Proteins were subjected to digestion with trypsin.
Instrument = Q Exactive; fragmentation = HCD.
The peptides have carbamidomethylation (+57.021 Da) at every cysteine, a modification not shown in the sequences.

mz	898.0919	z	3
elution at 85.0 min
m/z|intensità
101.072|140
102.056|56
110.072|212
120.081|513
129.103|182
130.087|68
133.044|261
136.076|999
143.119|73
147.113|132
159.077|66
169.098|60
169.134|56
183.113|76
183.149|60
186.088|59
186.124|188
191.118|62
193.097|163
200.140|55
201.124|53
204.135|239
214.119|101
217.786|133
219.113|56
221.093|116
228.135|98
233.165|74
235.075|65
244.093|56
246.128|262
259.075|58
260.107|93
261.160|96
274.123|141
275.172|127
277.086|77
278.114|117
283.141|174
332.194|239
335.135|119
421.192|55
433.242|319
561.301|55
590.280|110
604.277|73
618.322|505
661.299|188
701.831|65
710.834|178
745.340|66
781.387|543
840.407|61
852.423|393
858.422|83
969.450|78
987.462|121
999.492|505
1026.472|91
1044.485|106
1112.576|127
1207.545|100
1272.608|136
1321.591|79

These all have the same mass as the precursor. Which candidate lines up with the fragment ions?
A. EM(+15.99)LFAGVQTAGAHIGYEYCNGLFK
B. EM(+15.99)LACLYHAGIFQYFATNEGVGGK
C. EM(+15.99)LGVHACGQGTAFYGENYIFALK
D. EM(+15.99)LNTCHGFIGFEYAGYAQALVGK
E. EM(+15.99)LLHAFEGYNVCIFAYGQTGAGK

It is E, EM(+15.99)LLHAFEGYNVCIFAYGQTGAGK.

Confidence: very strong, 99%
Assignments: Q immonium at 101.072; a1 at 102.056; H immonium at 110.072; F immonium at 120.081; y1-18 at 129.103; y1-17 at 130.087; C(cam) immonium at 133.044; Y immonium at 136.076; y1 at 147.113; int(TG) at 159.077; int(GQ) at 186.088; y2-18 at 186.124; int(AF-28) at 191.118; int(GY-28) at 193.097; y2 at 204.135; int(NV) at 214.119; int(AF) at 219.113; int(GY) at 221.093; int(IF-28) at 233.165; int(CI-28) at 246.128; b2-18 at 259.075; int(VC) at 260.107; int(IF) at 261.160; int(CI) at 274.123; y3 at 275.172; b2 at 277.086; int(YN) at 278.114; y4 at 332.194; int(GYN) at 335.135; int(CIF) at 421.192; y5 at 433.242; y6 at 561.301; b10^2+ at 604.277; y7 at 618.322; b11^2+ at 661.299; b12-18^2+ at 701.831; b12^2+ at 710.834; y8 at 781.387; b7-18 at 840.407; y9 at 852.423; b7 at 858.422; b8-18 at 969.450; b8 at 987.462; y10 at 999.492; b9-18 at 1026.472; b9 at 1044.485; y11 at 1112.576; b10 at 1207.545; y12 at 1272.608; b11 at 1321.591